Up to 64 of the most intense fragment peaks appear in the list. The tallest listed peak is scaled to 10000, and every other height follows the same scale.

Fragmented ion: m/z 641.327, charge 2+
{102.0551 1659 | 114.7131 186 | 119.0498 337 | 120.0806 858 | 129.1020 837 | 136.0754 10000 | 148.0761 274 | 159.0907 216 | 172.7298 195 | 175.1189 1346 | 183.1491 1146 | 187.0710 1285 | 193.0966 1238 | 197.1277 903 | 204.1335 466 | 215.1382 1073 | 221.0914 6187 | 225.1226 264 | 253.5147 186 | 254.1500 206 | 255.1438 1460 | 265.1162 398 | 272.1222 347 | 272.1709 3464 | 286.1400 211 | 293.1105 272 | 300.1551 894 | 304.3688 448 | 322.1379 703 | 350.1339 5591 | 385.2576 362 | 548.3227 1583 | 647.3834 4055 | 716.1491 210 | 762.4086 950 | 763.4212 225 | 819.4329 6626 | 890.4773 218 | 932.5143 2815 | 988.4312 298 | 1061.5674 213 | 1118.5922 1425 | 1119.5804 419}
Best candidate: YGEIGDVYIPR
Match probability: 0.99
Mods: none
Chemical formula: C59H88N14O18
Cleavages seen: 10 of 10
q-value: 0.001
Order not fixed by the main ion series: none
Annotated peaks: [(175.1189, "y1"), (272.1709, "y2"), (385.2576, "y3"), (548.3227, "y4"), (647.3834, "y5"), (762.4086, "y6"), (819.4329, "y7"), (932.5143, "y8"), (1061.5674, "y9"), (1118.5922, "y10"), (221.0914, "b2"), (350.1339, "b3"), (255.1438, "y2-NH3"), (193.0966, "a2"), (322.1379, "a3"), (187.0710, "internal GE"), (272.1222, "internal GDV"), (286.1400, "internal IGD"), (300.1551, "internal GEI"), (102.0551, "immonium E"), (136.0754, "immonium Y")]

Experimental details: Derived from Prorocentrum donghaiense. Metaproteomic comparison of field-collected cells of the bloom-forming marine dinoflagellate Prorocentrum donghaiense at non-bloom, mid-bloom and late-bloom stages, asking how high biomass growth is sustained under low CO2 and inorganic nutrients. The deposited runs appear to be high-pH fractions of peptide samples. Trypsin digestion, Strata-X C18 desalting, high-pH reversed-phase fractionation into 10 fractions, each analysed twice by nano-LC-MS/MS on a Q Exactive HF, data-dependent top-30 acquisition, label-free. Experimental condition: material: cells (field phytoplankton); setting: coastal sea, dinoflagellate bloom area; extract: tryptic peptides, high-pH reversed-phase fraction. The protease used was trypsin. The fragmentation method was HCD, and the measurements were made on Q Exactive HF.